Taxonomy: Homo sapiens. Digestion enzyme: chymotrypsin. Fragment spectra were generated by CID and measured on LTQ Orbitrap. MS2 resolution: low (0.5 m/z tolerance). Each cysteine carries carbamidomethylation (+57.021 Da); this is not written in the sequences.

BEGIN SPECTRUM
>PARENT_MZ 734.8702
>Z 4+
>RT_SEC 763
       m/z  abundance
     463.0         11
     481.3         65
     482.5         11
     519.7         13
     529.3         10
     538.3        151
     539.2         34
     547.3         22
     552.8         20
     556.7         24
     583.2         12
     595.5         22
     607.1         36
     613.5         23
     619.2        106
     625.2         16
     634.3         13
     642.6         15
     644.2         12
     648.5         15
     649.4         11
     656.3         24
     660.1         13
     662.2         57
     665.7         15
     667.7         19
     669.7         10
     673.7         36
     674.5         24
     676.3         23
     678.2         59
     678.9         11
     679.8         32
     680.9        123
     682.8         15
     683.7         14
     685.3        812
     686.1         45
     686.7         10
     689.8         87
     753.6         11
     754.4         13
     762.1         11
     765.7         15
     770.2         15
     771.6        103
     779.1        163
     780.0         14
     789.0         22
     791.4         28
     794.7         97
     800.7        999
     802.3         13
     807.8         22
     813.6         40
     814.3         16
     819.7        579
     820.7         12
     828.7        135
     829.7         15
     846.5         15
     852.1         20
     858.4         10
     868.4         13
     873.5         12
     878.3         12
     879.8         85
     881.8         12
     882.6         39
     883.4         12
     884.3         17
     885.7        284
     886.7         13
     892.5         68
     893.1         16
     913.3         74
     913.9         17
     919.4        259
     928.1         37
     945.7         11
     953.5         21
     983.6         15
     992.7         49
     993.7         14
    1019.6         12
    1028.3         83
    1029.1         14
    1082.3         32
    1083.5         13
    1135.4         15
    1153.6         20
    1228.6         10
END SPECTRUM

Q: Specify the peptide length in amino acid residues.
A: The peptide is 28 residues long.

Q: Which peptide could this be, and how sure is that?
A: LREGKQVGSGVTTDQVQAEAKESGPTTY
Chance of being right: 0.99
Competing matches: none

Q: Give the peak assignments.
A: 481.3: y4, 538.3: y5, 539.2: y5 M+1, 619.2: b18+++, 771.6: b22+++, 779.1: b15++, 794.7: b23-H2O+++ or b7-NH3, 800.7: b23+++, 819.7: b24+++ or b16-H2O++, 828.7: b16++, 882.6: y8, 883.4: y8 M+1, 885.7: b26+++, 892.5: b17++, 919.4: b27+++ or b18-H2O++, 928.1: b18++, 953.5: y9, 992.7: b19++, 1028.3: b20++, 1153.6: y11

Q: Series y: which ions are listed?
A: y4, y5, y8, y9 and y11.

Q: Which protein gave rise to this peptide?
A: Immunoglobulin heavy constant mu (IGHM, P01871), residues 149 to 176 (not unique: other genes encoding it, 1).

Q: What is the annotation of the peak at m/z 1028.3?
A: That peak, m/z 1028.3, is b20++: the first 20 residues (LREGKQVGSGVTTDQVQAEA), charge 2+.